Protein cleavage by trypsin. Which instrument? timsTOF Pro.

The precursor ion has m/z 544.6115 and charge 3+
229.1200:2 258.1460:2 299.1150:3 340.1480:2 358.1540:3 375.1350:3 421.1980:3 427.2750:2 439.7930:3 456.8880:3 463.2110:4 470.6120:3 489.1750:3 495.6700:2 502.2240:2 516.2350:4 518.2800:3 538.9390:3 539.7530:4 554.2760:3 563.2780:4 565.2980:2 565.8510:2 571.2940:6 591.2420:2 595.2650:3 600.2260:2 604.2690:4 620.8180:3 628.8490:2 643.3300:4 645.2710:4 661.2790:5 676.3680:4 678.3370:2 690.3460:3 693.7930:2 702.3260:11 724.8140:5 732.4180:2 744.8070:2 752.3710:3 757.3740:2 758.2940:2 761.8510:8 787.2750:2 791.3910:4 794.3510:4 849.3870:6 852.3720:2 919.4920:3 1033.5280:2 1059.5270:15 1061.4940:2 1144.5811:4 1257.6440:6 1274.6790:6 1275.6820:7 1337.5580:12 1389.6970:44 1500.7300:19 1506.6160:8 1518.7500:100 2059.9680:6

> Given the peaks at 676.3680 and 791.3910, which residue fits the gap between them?
A difference of 115.0230 is observed; it matches aspartate (D), residue mass 115.0269.

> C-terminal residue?
K, that is, lysine.

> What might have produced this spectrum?
  IEDLQNKDLTWEK (confidence 99%)

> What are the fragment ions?
* 563.28 = y4
* 676.37 = y5
* 791.39 = y6
* 919.49 = y7
* 1033.53 = y8
* 1274.68 = y10
* 1389.70 = y11
* 1518.75 = y12
* 358.15 = b3
* 258.15 = y2-18
* 1144.58 = y9-17
* 1257.64 = y10-17
* 1500.73 = y12-18
* 340.15 = b3-18
* 538.94 = precursor-17^3+
* 229.12 = int DL
* 1275.68 = y10 isotope